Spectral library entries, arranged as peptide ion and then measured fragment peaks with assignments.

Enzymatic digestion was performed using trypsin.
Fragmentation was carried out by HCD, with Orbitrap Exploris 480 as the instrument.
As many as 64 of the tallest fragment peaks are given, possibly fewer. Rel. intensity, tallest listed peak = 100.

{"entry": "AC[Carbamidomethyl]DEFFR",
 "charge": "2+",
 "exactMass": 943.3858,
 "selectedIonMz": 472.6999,
 "ms2": [[811.44,2],[797.46,12],[780.43,6],[759.43,13],[758.42,6],[740.44,3],[723.41,4],[713.32,12,"y5"],[664.38,4],[662.38,7],[661.37,4],[647.35,2],[612.38,100],[598.30,4,"y4"],[595.36,4],[563.33,2],[560.32,4],[559.31,2],[550.33,5],[527.77,2],[515.33,7],[477.20,2],[469.26,3,"y3"],[444.29,3],[403.26,6],[402.25,11],[380.22,19],[379.71,8],[379.21,2],[361.72,12],[358.21,2],[333.15,10],[332.23,3],[322.18,2,"y2"],[306.69,10],[305.16,4,"y2-NH3"],[289.16,5],[272.13,2],[262.15,3],[249.09,3],[232.08,2,"b2"],[222.12,11],[215.05,2],[211.14,3],[205.10,12],[204.08,3,"a2"],[199.11,2],[197.13,3],[187.14,2],[186.12,3],[186.09,3],[185.13,3],[183.15,4],[177.10,5],[175.12,10,"y1"],[171.11,2],[169.13,3],[157.13,8],[147.11,5],[136.08,2],[129.10,9],[120.08,71,"immonium F"],[110.07,4],[101.07,43]]}
Confidence in the match: near certain, 99%

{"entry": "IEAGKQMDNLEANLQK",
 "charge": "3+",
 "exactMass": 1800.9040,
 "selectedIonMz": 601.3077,
 "ms2": [[1303.63,9,"y11"],[1175.57,11,"y10"],[1044.53,9,"y9"],[990.50,31],[987.45,11,"b9"],[929.50,8,"y8"],[889.45,10],[877.48,15],[848.51,60],[844.92,15,"y15^2+"],[836.41,12,"y15-NH3^2+"],[835.91,10,"y15-H2O^2+"],[818.40,15],[817.89,7],[815.46,10,"y7"],[806.44,6],[780.40,29,"y14^2+"],[772.38,11,"y14-NH3^2+ isotope"],[771.89,7,"y14-NH3^2+"],[745.36,9],[744.88,8,"y13^2+"],[736.86,8],[710.83,8],[702.38,30,"y6"],[638.37,9],[584.33,8],[573.33,21,"y5"],[502.31,13],[495.78,10],[471.23,7],[455.29,31],[427.29,11],[424.76,10],[389.24,100],[385.22,6,"AGKQ internal"],[342.20,7],[327.20,19],[326.24,31],[285.13,20],[276.15,71],[275.17,9,"y2"],[274.19,9],[258.14,37,"y2-NH3"],[257.17,9],[243.13,53,"b2"],[242.11,14],[240.13,11],[215.14,56,"a2"],[214.12,11],[213.16,67],[199.18,6],[186.12,35],[186.09,6],[185.16,28],[183.15,16],[175.12,7],[147.11,41,"y1"],[143.12,11],[136.08,8],[130.09,11,"y1-NH3"],[129.10,65,"y1-H2O"],[110.07,9],[102.05,11,"immonium E"],[101.07,9,"immonium Q"]]}
Confidence in the match: near certain, 99%

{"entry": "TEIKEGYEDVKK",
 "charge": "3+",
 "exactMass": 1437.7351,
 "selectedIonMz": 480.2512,
 "ms2": [[1095.57,4,"y9"],[967.47,28,"y8"],[949.46,9,"y8-H2O"],[838.43,14,"y7"],[835.40,3],[821.38,4],[759.43,4],[722.31,3],[669.35,14,"y11^2+"],[663.81,3],[662.37,15],[661.87,4],[660.35,16,"y11-H2O^2+"],[618.35,12,"y5"],[604.83,51,"y10^2+"],[596.82,6,"y10-NH3^2+ isotope"],[596.32,6,"y10-NH3^2+"],[595.83,5,"y10-H2O^2+"],[563.32,4],[548.29,31,"y9^2+"],[539.77,4,"y9-NH3^2+"],[514.26,3],[489.30,10,"y4"],[475.24,4],[474.25,9,"p-H2O^3+"],[462.24,3],[459.24,6],[447.74,5],[442.87,5],[440.90,3],[423.87,5],[421.54,3],[402.53,5],[400.23,5],[397.21,4],[383.21,4],[379.19,3],[374.28,10,"y3"],[371.23,4],[367.14,14],[300.67,5,"y5-H2O^2+"],[275.21,8,"y2"],[253.09,7],[242.18,8,"IK internal"],[231.10,35,"b2"],[228.17,4],[215.14,3],[213.09,5,"b2-H2O"],[203.10,54,"a2"],[200.10,5],[199.18,13],[187.64,3,"y3^2+"],[185.09,10],[175.12,3],[168.07,8],[159.08,3],[147.11,20,"y1"],[140.07,8],[136.08,13,"immonium Y"],[130.09,9,"y1-NH3"],[129.10,100,"y1-H2O"],[110.07,5],[102.06,11,"immonium E"],[101.07,3]]}
Confidence in the match: near certain, 99%

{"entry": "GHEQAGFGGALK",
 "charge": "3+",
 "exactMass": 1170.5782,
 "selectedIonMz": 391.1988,
 "ms2": [[664.34,5],[649.36,9,"y7"],[607.35,3],[592.34,11,"y6"],[580.25,15,"b6"],[565.27,74],[563.22,5,"b6-NH3"],[548.26,3],[547.27,4],[546.30,3],[527.26,2],[523.23,4,"b5"],[508.26,11],[490.24,2],[480.29,3],[464.19,2],[452.19,13,"b4"],[445.28,37,"y5"],[395.20,5],[388.26,7,"y4"],[379.21,27],[377.19,3],[362.18,3],[341.15,6],[331.23,3,"y3"],[324.13,7,"b3"],[322.19,2],[318.69,7],[304.18,7],[299.17,3,"GGAL internal"],[296.68,5,"y6^2+"],[290.18,100],[281.67,6],[281.18,3],[271.18,5],[269.16,3],[268.12,4],[267.67,8],[266.16,4],[262.12,2,"b5^2+"],[260.20,8,"y2"],[259.11,4],[254.65,5],[248.12,4],[240.65,20],[239.61,3],[230.60,3],[195.09,9,"b2"],[187.07,4],[186.09,5,"GGA internal"],[178.06,3],[177.10,8],[175.12,8],[167.09,2,"a2"],[159.08,4],[147.11,12,"y1"],[141.07,3],[130.09,5,"y1-NH3"],[129.10,13,"y1-H2O"],[129.07,3],[120.08,63,"immonium F"],[110.07,19,"immonium H"],[102.06,5,"immonium E"],[101.07,3,"immonium Q"]]}
Confidence in the match: near certain, 99%

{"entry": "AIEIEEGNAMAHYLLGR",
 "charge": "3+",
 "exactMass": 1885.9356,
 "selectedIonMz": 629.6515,
 "ms2": [[1145.61,7],[1112.63,17],[999.54,25],[995.47,21],[989.52,8],[960.51,5,"y8"],[924.44,31],[900.48,27],[888.49,29],[851.92,6,"y15^2+"],[829.46,6,"y7"],[811.36,84],[799.50,7],[793.35,7],[787.90,5],[787.38,6,"y14^2+"],[775.41,100],[773.41,9],[758.42,7,"y6"],[730.85,10,"y13^2+"],[721.84,5,"y13-H2O^2+"],[686.42,7],[666.32,9,"y12^2+"],[664.29,48],[621.38,6,"y5"],[620.87,5],[601.81,9,"y11^2+"],[597.37,5],[578.84,5],[573.33,7],[563.24,10],[486.25,7],[468.24,5],[458.25,11],[448.22,14],[447.22,10],[388.21,6],[373.17,15],[359.26,6],[355.16,7],[345.18,15],[334.14,73],[327.16,6],[314.17,7,"b3"],[263.10,67],[260.20,10],[260.09,6],[243.14,5],[235.11,53],[233.17,6],[232.14,20,"y2"],[228.13,12],[215.14,11],[197.13,5],[185.13,21,"b2"],[175.12,6,"y1"],[171.11,8],[157.13,37,"a2"],[147.11,26],[136.08,4,"immonium Y"],[130.09,8],[129.10,15],[120.08,16],[101.07,7]]}
Confidence in the match: near certain, 99%